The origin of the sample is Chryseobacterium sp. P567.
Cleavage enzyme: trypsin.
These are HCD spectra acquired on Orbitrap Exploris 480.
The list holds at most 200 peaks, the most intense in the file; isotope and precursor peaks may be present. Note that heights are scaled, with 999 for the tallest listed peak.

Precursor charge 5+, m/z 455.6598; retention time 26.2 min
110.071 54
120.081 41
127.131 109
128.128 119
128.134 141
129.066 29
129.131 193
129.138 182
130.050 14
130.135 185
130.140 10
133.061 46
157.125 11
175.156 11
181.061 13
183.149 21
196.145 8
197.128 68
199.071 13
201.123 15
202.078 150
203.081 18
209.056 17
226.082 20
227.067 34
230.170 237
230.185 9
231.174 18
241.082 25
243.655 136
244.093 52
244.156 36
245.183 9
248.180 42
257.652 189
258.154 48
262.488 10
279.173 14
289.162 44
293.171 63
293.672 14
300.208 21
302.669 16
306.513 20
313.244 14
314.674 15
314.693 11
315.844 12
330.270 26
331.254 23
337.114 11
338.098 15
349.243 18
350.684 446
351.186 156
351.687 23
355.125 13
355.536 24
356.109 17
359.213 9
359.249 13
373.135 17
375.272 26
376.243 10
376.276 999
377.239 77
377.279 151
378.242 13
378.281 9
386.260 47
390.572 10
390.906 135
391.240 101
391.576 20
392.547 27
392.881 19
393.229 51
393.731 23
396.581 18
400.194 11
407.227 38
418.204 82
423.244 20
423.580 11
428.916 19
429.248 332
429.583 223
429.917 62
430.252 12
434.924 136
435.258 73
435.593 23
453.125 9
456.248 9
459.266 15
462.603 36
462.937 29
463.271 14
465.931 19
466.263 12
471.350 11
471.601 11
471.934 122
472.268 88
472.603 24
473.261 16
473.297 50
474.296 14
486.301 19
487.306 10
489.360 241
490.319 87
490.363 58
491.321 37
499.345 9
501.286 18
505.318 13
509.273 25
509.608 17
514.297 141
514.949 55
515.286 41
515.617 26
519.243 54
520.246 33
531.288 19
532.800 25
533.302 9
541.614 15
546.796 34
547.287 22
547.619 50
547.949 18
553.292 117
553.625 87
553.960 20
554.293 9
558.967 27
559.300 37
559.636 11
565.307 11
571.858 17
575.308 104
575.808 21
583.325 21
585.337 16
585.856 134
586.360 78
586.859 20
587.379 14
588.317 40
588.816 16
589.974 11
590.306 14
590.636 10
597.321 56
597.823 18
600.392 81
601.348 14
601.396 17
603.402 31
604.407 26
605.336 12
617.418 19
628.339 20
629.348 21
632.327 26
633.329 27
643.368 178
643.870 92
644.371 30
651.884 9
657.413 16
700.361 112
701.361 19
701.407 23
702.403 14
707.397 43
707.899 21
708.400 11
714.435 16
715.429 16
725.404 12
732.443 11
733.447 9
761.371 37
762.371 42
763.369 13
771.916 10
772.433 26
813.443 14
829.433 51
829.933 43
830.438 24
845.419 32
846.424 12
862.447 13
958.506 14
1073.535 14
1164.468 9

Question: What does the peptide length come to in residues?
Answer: 13 residues.

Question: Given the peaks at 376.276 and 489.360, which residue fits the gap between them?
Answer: Gap: 113.084 | Match: leucine or isoleucine (L/I) | Residue mass: 113.084

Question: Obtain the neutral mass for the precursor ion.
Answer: The expression (m/z − 1.00728) × 5 evaluates to 2273.263 Da.

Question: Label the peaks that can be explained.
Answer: 376.28 y1, 350.68 b4 2+, 429.25 b7 3+, 489.36 y2, 230.17 cleaved tag, 429.58 b7 3+ iso1, 129.13 tag reporter, 257.65 b2 2+, 130.14 tag reporter, 129.14 tag reporter, 643.37 b7 2+, 351.19 b4 2+ iso1, 377.28 y1 iso1, 514.30 b2, 128.13 tag reporter, 390.91 b6 3+, 585.86 b6 2+, 471.93 b8 3+, 128.13 tag reporter, 553.29 b10 3+, 700.36 b4, 127.13 tag reporter, 391.24 b6 3+ iso1, 643.87 b7 2+ iso1, 472.27 b8 3+ iso1, 553.63 b10 3+ iso1, 600.39 y3-NH3, 586.36 b6 2+ iso1, 377.24 b1, 293.17 b3 2+, 429.92 b7 3+ iso2, 490.36 y2 iso1, 514.95 b9 3+, 110.07 immonium H, 244.09 int. DQ, 829.43 b10 2+, 258.15 b2 2+ iso1, 829.93 b10 2+ iso1, 707.40 b8 2+, 515.29 b9 3+ iso1, 120.08 immonium F, 407.23 b5 2+, 644.37 b7 2+ iso2, 515.62 b9 3+ iso2, 830.44 b10 2+ iso2, 472.60 b8 3+ iso2, 351.69 b4 2+ iso2, 701.41 int. DIK(tmt)D, 707.90 b8 2+ iso1, 586.86 b6 2+ iso2, 553.96 b10 3+ iso2, 391.58 b6 3+ iso2, 701.36 b4 iso1, 617.42 y3, 486.30 a2, 231.17 cleaved tag iso1, 349.24 a1, 373.14 int. DQE, 601.40 y3-NH3 iso1, 585.34 b3, 657.41 int. ADIK(tmt), 714.44 y4-H2O, 601.35 int. K(tmt)DQ, 293.67 b3 2+ iso1, 813.44 b5, 702.40 int. DIK(tmt)D iso1, 378.24 b1 iso1, 359.25 y1-NH3, 355.13 int. DQE-H2O, 430.25 b7 3+ iso3, 732.44 y4, 471.35 y2-H2O, 708.40 b8 2+ iso2, 487.31 a2 iso1, 130.14 tag reporter, 771.92 b9 2+, 733.45 y4 iso1, 378.28 y1 iso2, 245.18 y2 2+, 554.29 b10 3+ iso3

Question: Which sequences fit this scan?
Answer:
  (tmt)-FHADIK(tmt)DQEDQIK(tmt) - high, 99%

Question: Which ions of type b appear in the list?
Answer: b1, b2, b3, b4, b5, b6, b7, b8, b9 and b10.

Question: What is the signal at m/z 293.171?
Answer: m/z 293.171 corresponds to b3 2+, i.e. the first 3 residues (FHA), charge 2+.